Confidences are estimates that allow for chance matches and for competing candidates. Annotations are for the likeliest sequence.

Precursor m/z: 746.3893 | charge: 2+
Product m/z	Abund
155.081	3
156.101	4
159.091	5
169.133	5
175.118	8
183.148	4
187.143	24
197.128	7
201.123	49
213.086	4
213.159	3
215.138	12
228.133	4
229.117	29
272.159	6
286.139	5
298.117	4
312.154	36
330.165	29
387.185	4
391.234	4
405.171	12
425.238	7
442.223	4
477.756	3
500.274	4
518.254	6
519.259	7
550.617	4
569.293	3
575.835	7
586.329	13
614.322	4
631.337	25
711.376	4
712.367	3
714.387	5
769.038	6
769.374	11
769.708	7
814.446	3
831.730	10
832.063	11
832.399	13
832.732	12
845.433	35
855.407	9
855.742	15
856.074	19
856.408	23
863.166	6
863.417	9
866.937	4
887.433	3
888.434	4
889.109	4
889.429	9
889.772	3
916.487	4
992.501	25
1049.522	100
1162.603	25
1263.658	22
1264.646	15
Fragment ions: y3 at 405.171 | y4 at 518.254 | y5 at 631.337 | y7 at 845.433 | y8 at 992.501 | y9 at 1049.522 | y10 at 1162.603 | y11 at 1263.658 | b2 at 229.117 | b3 at 330.165 | b5 at 500.274 | b3-H2O at 312.154 | b4-H2O at 425.238 | a2 at 201.123 | IT-CO internal at 187.143 | IT-H2O internal at 197.128 | IT internal at 215.138 | TLG internal at 272.159
Top candidate: DITLGFVDLLRDD - 99%
Elemental formula: C66H106N16O23
Calculated monoisotopic mass: 1490.7617 Da
Precursor error: +1.6 ppm
Cleavage: one end was not made by the enzyme
Residues the ladder does not order: D1-I2, V7-D8, R11-D13

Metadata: The biological material was derived from Nicotiana benthamiana. The sample: material: leaf; treatment: vehicle (DMSO). The sample was digested using trypsin. The mass spectrometer used was Q Exactive, with HCD as the fragmentation method.